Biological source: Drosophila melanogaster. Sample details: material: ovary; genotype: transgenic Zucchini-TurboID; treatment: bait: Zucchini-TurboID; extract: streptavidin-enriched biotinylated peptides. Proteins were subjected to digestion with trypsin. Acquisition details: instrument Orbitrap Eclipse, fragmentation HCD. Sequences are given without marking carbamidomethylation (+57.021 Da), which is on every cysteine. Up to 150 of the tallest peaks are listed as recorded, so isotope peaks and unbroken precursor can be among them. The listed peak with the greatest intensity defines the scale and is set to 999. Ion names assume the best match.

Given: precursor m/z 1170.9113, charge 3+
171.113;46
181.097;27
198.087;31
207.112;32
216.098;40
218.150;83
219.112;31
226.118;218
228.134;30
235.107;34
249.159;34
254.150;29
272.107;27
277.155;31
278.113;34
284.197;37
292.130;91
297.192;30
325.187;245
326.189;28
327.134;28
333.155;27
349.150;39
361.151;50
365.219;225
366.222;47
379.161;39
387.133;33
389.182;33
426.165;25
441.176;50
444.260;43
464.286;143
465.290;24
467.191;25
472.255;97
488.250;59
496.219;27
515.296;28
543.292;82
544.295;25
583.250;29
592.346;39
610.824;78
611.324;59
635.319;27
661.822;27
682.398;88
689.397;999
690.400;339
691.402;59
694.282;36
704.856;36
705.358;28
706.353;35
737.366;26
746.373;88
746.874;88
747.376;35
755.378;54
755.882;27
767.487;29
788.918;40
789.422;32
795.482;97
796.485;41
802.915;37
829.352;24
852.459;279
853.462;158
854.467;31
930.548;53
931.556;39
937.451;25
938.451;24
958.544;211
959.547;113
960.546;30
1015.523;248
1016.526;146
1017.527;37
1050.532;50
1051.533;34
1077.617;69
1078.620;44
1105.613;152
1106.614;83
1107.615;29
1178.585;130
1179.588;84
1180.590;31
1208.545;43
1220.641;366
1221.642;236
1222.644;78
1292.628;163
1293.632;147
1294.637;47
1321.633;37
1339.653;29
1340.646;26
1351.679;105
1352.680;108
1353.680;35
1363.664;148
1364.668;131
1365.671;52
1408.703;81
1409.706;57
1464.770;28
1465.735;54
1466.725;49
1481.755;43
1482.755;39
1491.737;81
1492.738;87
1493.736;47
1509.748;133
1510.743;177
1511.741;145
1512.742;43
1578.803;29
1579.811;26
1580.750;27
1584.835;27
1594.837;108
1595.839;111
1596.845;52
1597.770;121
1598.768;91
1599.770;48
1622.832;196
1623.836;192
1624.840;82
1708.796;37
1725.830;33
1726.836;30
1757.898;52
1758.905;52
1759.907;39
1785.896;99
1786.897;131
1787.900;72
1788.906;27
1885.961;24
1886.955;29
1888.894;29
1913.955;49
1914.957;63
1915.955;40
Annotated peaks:
218.15,y2 +AK
365.22,y3 +F
464.29,y4 +V
592.35,y5 +Q
689.40,y6 +P
852.46,y7 +Y
1015.52,y8 +Y
1178.59,y9 +Y
1292.63,y10 +N
1363.66,y11 +A
1510.74,y12 +F
1597.77,y13 +S
1725.83,y14 +Q
1888.89,y15 +Y
171.11,b2 +AV
284.20,b3 +I
682.40,b6 +NQR
795.48,b7 +L
958.54,b8 +Y
1105.61,b9 +F
1220.64,b10 +D
610.82,b10^2
1351.68,b11 +M
1408.70,b12 +G
704.86,b12^2
1509.75,b13 +T
755.38,b13^2
1622.83,b14 +L
1785.90,b15 +Y
1913.96,b16 +Q
1580.75,y13-NH3
1708.80,y14-NH3
1491.74,b13-H2O
746.37,b13-H2O^2
802.92,b14-H2O^2
767.49,a7
930.55,a8
1077.62,a9
1481.76,a13
1594.84,a14
1757.90,a15
1885.96,a16
198.09,internal-QS-H2O
207.11,internal-SF-CO
216.10,internal-QS
219.11,internal-FA
226.12,internal-PQ
228.13,internal-IN
235.11,internal-SF
249.16,internal-LY-CO
277.16,internal-LY
278.11,internal-NY
292.13,internal-YQ
325.19,internal-PQV
327.13,internal-YY
333.16,internal-FAN
349.15,internal-ANY
361.15,internal-YQS-H2O
379.16,internal-YQS
389.18,internal-YPQ
426.17,internal-YFD
441.18,internal-NYY
472.26,internal-PQVF
488.25,internal-YPQV
496.22,internal-FANY
543.29,internal-PQVFA
326.19,internal-PQV+i
366.22,y3+i
465.29,y4+i
544.30,internal-PQVFA+i
611.32,b10^2+i
690.40,y6+i
691.40,y6+2i
705.36,b12^2+i
746.87,b13-H2O^2+i
747.38,b13-H2O^2+2i
755.88,b13^2+i
796.49,b7+i
853.46,y7+i
854.47,y7+2i
931.56,a8+i
959.55,b8+i
960.55,b8+2i
1016.53,y8+i
1017.53,y8+2i
1078.62,a9+i
1106.61,b9+i
1107.62,b9+2i
1179.59,y9+i
1180.59,y9+2i
1221.64,b10+i
1222.64,b10+2i
1293.63,y10+i
1294.64,y10+2i
1352.68,b11+i
1353.68,b11+2i
1364.67,y11+i
1365.67,y11+2i
1409.71,b12+i
1482.76,a13+i
1492.74,b13-H2O+i
1493.74,b13-H2O+2i
1511.74,y12+i
1512.74,y12+2i
1595.84,a14+i
1596.85,a14+2i
1598.77,y13+i
1599.77,y13+2i
1623.84,b14+i
1624.84,b14+2i
1726.84,y14+i
1758.91,a15+i
1759.91,a15+2i
1786.90,b15+i
1787.90,b15+2i
1788.91,b15+3i
1886.96,a16+i
1914.96,b16+i
1915.96,b16+2i
Rank 1: AVINQRLYFDMGTLYQSFANYYYPQVFAK
Chance of being right: 0.99
Formula: C167H236N38O44S; Explained intensity: 91%; Backbone bonds with an ion: 24 of 28; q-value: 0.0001